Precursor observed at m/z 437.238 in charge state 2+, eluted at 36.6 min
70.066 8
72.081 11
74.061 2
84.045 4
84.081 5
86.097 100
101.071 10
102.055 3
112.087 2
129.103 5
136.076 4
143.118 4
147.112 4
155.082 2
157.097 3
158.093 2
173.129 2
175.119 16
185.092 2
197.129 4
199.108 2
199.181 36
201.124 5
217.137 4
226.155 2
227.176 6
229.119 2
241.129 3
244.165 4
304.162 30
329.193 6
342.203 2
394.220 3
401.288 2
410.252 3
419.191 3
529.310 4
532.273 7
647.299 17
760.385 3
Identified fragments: {"y(1) +R": 175.119, "y(2) +E": 304.162, "y(3) +D": 419.191, "y(4) +L": 532.273, "y(5) +D": 647.299, "y(6) +L": 760.385, "b(2) +LL": 227.176, "b(3) +D": 342.203, "y(1)-NH3": 158.093, "a(2)": 199.181, "LD-CO internal": 201.124, "LD internal": 229.119, "Imm-E-H2O": 84.045, "Imm-L/I": 86.097, "Imm-E": 102.055, "Imm-R-NH3": 112.087}
Candidates: {"LLDLDER": 0.99}
Calculated mass: 872.4603 Da | Explained intensity: 71% | Cleavages seen: 6 of 6 | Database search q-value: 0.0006 | Precursor neutral mass: 872.461 Da

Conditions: organism=Streptomyces peucetius subsp. caesius. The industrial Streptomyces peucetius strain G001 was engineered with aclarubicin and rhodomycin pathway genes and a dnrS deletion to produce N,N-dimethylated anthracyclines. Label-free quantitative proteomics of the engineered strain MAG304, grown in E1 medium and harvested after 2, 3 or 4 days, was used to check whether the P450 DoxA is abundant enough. The enzyme used for digestion was trypsin. Data were collected with HCD fragmentation on Q Exactive HF.